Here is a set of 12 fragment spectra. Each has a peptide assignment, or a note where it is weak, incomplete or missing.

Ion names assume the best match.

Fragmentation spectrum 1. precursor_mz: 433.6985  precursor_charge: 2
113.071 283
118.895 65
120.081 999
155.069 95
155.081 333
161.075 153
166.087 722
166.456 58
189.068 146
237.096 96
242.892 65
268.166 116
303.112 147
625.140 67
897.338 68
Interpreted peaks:
120.081,imm F
155.081,internal PG
161.075,a_2
166.087,y_1
189.068,b_2
268.166,internal PGL
303.112,b_3
Candidate sequences:
  GMNMPGLF: probable
Modifications: none | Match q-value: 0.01 | Source protein: Nucleoid-associated protein YaaK (yaaK, P24281)

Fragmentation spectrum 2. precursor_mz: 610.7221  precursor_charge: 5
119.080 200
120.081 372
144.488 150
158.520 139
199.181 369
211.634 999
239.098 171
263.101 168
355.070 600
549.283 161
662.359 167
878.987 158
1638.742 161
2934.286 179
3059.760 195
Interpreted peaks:
120.081,imm F
549.283,b_5
662.359,b_6
Candidate sequences:
  RYASALFDIANESAQLNQVEEELIVVK: uncertain

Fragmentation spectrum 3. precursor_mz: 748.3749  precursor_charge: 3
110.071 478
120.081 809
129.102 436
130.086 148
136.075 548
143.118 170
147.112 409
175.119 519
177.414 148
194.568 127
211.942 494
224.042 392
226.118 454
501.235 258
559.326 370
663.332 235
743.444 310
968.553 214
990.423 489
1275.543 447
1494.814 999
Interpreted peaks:
129.102,y_1-H2O
130.086,y_1-NH3
147.112,y_1
501.235,b_5
559.326,y_5
743.444,y_7
968.553,y_9
990.423,b_9
1275.543,b_12
Candidate sequences:
  RTAGDC[+71.0371]LSDIGDPQAIPAMIK: probable
Source protein: Uncharacterized protein YpgR (ypgR, P54169)

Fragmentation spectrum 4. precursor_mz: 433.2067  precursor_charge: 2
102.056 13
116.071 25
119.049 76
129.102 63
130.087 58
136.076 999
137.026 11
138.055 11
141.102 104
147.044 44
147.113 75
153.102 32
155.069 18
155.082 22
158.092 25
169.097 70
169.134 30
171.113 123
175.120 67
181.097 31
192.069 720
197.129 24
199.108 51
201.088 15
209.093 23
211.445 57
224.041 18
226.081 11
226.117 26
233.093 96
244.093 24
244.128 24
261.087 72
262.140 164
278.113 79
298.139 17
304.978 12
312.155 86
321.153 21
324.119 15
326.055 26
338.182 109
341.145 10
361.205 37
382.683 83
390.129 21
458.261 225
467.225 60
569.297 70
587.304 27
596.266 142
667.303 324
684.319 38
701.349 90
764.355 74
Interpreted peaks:
102.056,imm E
136.076,imm Y
141.102,internal PA-CO
158.092,y_1-NH3
169.097,internal PA
171.113,a_2
175.120,y_1
181.097,b_2-H2O
199.108,b_2
201.088,internal AE
298.139,internal PAE
321.153,y_2-NH3
338.182,y_2
382.683,y_6^2
467.225,y_3
596.266,y_4
667.303,y_5
764.355,y_6
Candidate sequences:
  TPAEEYR: secure
Modifications: none | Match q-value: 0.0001 | Source protein: DNA gyrase subunit A (gyrA, P05653)

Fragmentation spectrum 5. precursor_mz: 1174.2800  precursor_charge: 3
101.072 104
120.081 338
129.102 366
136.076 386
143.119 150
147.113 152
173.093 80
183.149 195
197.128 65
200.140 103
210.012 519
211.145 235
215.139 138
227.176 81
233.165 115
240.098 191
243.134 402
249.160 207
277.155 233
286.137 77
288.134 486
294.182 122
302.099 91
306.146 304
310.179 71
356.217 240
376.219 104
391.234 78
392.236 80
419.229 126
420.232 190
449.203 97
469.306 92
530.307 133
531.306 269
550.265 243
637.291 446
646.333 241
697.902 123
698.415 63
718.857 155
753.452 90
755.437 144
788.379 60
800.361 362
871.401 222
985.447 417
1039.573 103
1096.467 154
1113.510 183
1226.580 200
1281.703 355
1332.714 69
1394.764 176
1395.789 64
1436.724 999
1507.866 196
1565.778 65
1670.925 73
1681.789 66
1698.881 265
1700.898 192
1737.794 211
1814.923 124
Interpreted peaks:
101.072,imm Q
129.102,y_1-H2O
136.076,imm Y
147.113,y_1
183.149,internal PL-CO
211.145,internal PL
215.139,a_2
227.176,internal II
243.134,b_2
249.160,internal IY-CO
277.155,internal IY
286.137,internal IGD
302.099,internal EDG
356.217,b_3
376.219,y_3
449.203,internal YIGD
469.306,b_4
550.265,y_4
637.291,y_5
697.902,b_13^2
718.857,y_12^2
753.452,b_7
800.361,y_6
871.401,y_7
985.447,y_8
1096.467,y_9-NH3
1113.510,y_9
1226.580,y_10
1281.703,b_12
1394.764,b_13
1436.724,y_12
1507.866,b_14
1565.778,y_13
1670.925,b_15
1737.794,y_15
Candidate sequences:
  LEIINGLKEDGVLIYIGDEPLLQNAYSC[+71.0371]QTK: probable
Source protein: UDP-N-acetylmuramoyl-tripeptide--D-alanyl-D-alanine ligase (murF, P96613)

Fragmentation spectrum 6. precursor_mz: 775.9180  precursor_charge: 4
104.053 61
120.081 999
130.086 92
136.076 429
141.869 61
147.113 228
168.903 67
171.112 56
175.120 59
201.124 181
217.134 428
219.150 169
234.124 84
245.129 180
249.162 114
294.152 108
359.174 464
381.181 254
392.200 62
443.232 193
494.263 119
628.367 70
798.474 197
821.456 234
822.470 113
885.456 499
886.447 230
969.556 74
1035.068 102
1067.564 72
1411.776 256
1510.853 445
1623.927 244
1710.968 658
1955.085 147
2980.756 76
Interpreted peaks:
104.053,imm M
120.081,imm F
130.086,y_1-NH3
136.076,imm Y
147.113,y_1
201.124,internal IS
217.134,internal PF-CO
245.129,internal PF
294.152,y_2
359.174,internal PFN
381.181,y_3
392.200,internal FPF
443.232,y_7^2
494.263,y_4
821.456,y_7-CH4SO
885.456,y_7
1035.068,b_19^2
1411.776,b_13
1510.853,b_14
1623.927,b_15
1710.968,b_16
1955.085,b_18
Candidate sequences:
  ENRLYRVPAGVVGVISPFNFPFFLSM[Oxidation]K: probable
Modifications: oxidation on M26 | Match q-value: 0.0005 | Source protein: Benzaldehyde dehydrogenase YfmT (yfmT, O06478)

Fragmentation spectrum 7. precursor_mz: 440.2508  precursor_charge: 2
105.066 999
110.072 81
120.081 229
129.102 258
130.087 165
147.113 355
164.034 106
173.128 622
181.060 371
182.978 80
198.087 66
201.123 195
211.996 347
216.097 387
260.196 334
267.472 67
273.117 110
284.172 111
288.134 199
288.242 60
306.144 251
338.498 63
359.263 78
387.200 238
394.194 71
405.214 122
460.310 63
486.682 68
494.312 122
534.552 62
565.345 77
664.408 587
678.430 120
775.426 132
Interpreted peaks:
120.081,imm F
129.102,y_1-H2O
130.087,y_1-NH3
147.113,y_1
198.087,b_2-H2O
216.097,b_2
260.196,y_2
273.117,b_3
288.134,internal GFT-H2O
306.144,internal GFT
359.263,y_3
405.214,internal GFTV
460.310,y_4
664.408,y_6
775.426,y_7-NH3
Candidate sequences:
  SQGFTVIK: secure
Modifications: none | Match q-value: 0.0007 | Source protein: Methionine aminopeptidase 2 (mapB, O34484)

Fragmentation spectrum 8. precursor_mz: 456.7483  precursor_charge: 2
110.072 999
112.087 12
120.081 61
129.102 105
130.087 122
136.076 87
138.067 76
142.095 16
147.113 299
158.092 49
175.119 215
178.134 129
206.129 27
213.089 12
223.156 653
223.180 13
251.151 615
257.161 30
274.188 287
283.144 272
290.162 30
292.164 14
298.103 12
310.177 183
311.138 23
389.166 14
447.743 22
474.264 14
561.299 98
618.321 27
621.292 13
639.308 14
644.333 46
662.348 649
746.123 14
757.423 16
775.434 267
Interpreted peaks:
110.072,imm H
112.087,imm R-NH3
158.092,y_1-NH3
175.119,y_1
223.156,a_2
251.151,b_2
257.161,y_2-NH3
274.188,y_2
389.166,internal TSAE
447.743,precursor-H2O^2
474.264,y_4
561.299,y_5
621.292,b_6-H2O
639.308,b_6
644.333,y_6-H2O
662.348,y_6
757.423,y_7-H2O
775.434,y_7
Candidate sequences:
  HLTSAEVR: secure
Modifications: none | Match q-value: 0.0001 | Source protein: Alanine--tRNA ligase (alaS, O34526)

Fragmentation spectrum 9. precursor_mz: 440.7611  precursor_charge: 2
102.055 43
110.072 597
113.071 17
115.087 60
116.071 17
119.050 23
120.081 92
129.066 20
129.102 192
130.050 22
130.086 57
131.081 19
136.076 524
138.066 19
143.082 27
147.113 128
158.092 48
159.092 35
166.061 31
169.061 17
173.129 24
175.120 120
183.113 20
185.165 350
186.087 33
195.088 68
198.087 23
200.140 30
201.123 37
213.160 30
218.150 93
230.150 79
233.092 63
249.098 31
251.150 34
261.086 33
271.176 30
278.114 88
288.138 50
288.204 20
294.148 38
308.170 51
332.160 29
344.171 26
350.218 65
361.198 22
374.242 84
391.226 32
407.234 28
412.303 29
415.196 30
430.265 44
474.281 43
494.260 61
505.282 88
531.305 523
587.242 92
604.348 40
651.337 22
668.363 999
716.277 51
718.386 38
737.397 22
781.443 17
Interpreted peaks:
110.072,imm H
158.092,y_1-NH3
159.092,imm W
175.120,y_1
185.165,a_2
195.088,internal HG
213.160,b_2
251.150,internal IH
308.170,internal IHG
344.171,y_2-NH3
350.218,b_3
361.198,y_2
391.226,y_6^2
407.234,b_4
474.281,y_3
531.305,y_4
651.337,y_5-NH3
668.363,y_5
781.443,y_6
Candidate sequences:
  VIHGLWR: secure
Modifications: none | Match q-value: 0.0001 | Source protein: Uncharacterized oxidoreductase YcsN (ycsN, P42972)

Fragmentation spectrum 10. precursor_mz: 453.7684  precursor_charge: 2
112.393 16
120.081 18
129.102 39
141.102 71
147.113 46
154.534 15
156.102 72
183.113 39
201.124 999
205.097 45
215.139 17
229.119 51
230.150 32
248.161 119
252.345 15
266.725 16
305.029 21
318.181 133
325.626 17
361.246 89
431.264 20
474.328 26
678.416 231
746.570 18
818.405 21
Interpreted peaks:
120.081,imm F
129.102,y_1-H2O
147.113,y_1
201.124,a_2
205.097,internal GF
215.139,internal LT
229.119,b_2
230.150,y_2-H2O
248.161,y_2
318.181,internal IGF
361.246,y_3
431.264,internal IGFI
474.328,y_4
678.416,y_6
Candidate sequences:
  DIGFILTK: secure
Modifications: none | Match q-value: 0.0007 | Source protein: DNA integrity scanning protein DisA (disA, P37573)

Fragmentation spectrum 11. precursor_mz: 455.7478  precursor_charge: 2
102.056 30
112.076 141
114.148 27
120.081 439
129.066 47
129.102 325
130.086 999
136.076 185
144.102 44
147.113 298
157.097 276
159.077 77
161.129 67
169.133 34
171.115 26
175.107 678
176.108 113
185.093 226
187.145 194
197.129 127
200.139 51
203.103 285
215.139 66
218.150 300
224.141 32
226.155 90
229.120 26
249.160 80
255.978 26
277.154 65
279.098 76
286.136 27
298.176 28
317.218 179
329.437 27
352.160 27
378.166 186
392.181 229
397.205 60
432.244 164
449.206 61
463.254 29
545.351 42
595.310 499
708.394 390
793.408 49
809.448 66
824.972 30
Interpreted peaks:
129.102,y_1-H2O
130.086,y_1-NH3
136.076,imm Y
147.113,y_1
171.115,internal VA
175.107,a_2
185.093,b_2-H2O
187.145,internal TI-CO
197.129,internal TI-H2O
200.139,y_2-H2O
203.103,b_2
215.139,internal TI
218.150,y_2
249.160,internal IY-CO
277.154,internal IY
279.098,internal YD
298.176,b_3-H2O
317.218,y_3
378.166,internal YDV
392.181,internal IYD
432.244,y_4
449.206,internal YDVA
595.310,y_5
708.394,y_6
809.448,y_7
Candidate sequences:
  TTIYDVAK: secure
Modifications: none | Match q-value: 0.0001 | Source protein: HTH-type transcriptional regulator DegA (degA, P37947)

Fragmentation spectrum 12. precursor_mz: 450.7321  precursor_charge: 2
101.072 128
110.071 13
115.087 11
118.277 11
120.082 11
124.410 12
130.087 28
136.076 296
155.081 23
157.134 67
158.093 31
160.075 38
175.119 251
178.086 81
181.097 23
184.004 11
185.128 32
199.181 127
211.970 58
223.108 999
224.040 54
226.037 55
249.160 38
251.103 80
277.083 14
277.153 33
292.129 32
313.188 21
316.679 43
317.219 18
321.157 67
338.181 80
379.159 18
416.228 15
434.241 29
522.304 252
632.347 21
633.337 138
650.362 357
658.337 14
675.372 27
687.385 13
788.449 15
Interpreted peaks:
101.072,imm Q
136.076,imm Y
157.134,internal AL-CO
158.093,y_1-NH3
175.119,y_1
185.128,internal AL
223.108,a_2
249.160,internal LY-CO
251.103,b_2
277.153,internal LY
292.129,internal YQ
313.188,internal QAL
321.157,y_2-NH3
338.181,y_2
379.159,b_3
434.241,y_3-NH3
522.304,y_4
633.337,y_5-NH3
650.362,y_5
Candidate sequences:
  SYQALYR: secure
Modifications: none | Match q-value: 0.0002 | Source protein: DNA polymerase III subunit tau (dnaX, P09122)

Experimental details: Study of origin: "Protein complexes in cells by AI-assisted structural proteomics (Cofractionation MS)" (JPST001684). This sample is of Bacillus subtilis subsp. subtilis str. 168 origin. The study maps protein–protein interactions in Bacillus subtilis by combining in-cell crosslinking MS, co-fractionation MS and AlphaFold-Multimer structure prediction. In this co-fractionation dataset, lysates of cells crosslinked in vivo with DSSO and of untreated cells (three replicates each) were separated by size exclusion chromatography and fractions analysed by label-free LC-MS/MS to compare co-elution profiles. B. subtilis 168 cells crosslinked in cell with DSSO or untreated, lysed, native size-exclusion co-fractionation, trypsin digestion, C18 cleanup; label-free LC-MS/MS on Q Exactive HF with Ultimate 3000, 90 min gradient; MaxQuant peak lists. Proteins were subjected to digestion with trypsin.